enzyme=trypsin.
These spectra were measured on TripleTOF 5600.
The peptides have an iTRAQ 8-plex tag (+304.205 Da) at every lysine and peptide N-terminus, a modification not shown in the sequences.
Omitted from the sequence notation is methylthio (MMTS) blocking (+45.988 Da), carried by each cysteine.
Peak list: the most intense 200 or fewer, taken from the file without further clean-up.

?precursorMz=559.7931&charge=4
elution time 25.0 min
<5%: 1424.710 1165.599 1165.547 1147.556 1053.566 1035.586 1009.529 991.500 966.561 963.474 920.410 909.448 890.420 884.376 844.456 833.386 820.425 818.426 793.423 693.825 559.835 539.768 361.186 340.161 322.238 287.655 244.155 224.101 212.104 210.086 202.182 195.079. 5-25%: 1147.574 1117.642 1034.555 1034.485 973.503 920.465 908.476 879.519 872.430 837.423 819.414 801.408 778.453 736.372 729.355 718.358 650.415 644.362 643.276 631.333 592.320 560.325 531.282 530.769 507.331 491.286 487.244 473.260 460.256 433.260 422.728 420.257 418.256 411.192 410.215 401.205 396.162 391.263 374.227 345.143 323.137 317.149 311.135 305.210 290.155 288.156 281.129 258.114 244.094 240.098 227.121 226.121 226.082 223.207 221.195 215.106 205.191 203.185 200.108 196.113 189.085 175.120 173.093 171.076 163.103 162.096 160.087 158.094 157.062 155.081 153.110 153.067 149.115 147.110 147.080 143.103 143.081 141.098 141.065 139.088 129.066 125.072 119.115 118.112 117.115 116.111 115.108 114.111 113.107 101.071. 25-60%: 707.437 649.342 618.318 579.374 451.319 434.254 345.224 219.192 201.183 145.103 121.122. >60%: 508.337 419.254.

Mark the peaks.
451.32  y(1) +K
508.34  y(2) +G
579.37  y(3) +A
650.42  y(4) +A
707.44  y(5) +G
879.52  y(7) +TA
966.56  y(8) +S
1053.57  y(9) +S
434.25  b(1) +E
491.29  b(2) +G
592.32  b(3) +T
649.34  b(4) +G
736.37  b(5) +S
837.42  b(6) +T
908.48  b(7) +A
1035.59  y(9)-H2O
473.26  b(2)-H2O
631.33  b(4)-H2O
718.36  b(5)-H2O
819.41  b(6)-H2O
991.50  b(8)-H2O
1165.55  b(10)-H2O
305.21  tag ion
113.11  reporter ion
114.11  reporter ion
115.11  reporter ion
116.11  reporter ion
117.12  reporter ion
118.11  reporter ion
119.12  reporter ion
121.12  reporter ion

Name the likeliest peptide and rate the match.
EGTGSTATSSSSTAGAAGK 0.99
Apparently also in the isolation window: NPQNSSQSADGLR (3+), giving y(1) 175.12, y(3) 345.22, y(6) 618.32, b(3) 644.36, y(10) 1034.49, b(8) 1147.56